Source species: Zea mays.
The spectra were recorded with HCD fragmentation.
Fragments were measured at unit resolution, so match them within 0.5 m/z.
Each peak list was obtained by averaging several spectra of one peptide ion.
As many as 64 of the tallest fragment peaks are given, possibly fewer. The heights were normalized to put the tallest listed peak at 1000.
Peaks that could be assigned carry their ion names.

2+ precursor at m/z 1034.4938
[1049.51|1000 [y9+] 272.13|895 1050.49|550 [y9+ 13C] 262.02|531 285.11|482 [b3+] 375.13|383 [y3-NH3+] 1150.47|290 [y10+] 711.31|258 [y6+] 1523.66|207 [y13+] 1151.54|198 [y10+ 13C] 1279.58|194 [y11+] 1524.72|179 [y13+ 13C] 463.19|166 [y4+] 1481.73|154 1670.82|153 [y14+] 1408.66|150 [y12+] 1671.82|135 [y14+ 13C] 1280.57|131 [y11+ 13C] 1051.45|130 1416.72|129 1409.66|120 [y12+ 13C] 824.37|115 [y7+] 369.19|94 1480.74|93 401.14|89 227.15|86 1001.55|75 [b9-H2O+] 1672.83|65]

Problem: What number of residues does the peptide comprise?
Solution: The peptide is 18 residues long.

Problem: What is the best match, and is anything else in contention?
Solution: VANLFDEETPQLFTAC(cam)GR
Confidence: 0.99

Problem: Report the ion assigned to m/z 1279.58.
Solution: The peak at m/z 1279.58 is the ion y11+, which here means the last 11 residues (ETPQLFTACGR), charge 1+.

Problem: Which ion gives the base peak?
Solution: Ion y9+ is the peak at m/z 1049.51: the last 9 residues (PQLFTACGR), charge 1+.

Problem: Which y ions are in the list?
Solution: y4, y6, y7, y9, y10, y11, y12, y13 and y14.

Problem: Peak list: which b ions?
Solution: b3.